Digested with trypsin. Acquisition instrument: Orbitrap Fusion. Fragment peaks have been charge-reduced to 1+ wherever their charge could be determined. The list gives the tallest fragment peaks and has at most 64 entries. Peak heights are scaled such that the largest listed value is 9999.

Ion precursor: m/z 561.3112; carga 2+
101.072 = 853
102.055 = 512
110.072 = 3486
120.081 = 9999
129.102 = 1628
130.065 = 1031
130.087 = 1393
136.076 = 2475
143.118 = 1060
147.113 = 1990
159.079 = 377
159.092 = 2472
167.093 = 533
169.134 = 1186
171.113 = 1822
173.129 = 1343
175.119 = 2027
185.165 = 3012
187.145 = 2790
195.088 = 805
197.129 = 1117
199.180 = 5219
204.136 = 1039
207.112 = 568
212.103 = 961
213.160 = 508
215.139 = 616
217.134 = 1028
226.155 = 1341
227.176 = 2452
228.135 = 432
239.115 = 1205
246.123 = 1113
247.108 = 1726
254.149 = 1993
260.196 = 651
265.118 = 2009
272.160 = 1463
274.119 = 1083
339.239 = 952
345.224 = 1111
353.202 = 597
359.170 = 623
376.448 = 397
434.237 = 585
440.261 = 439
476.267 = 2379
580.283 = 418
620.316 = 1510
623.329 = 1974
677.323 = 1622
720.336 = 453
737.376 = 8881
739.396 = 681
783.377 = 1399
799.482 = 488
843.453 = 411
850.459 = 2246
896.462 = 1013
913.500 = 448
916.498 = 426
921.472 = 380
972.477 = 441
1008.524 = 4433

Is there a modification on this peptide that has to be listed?
No, there is none to report.

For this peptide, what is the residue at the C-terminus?
R = arginine.

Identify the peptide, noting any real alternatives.
IGTINFMGIR
Match confidence: 99%

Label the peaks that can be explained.
ion	m/z
imm F	120.081
a2	143.118
b2	171.113
y1	175.119
b3-H2O	254.149
b3	272.160
y3	345.224
y4	476.267
y5	623.329
y6-NH3	720.336
y6	737.376
y7	850.459
y9	1008.524

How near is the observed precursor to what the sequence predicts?
Compared with the calculated m/z (561.3104), the error amounts to +1.4 ppm.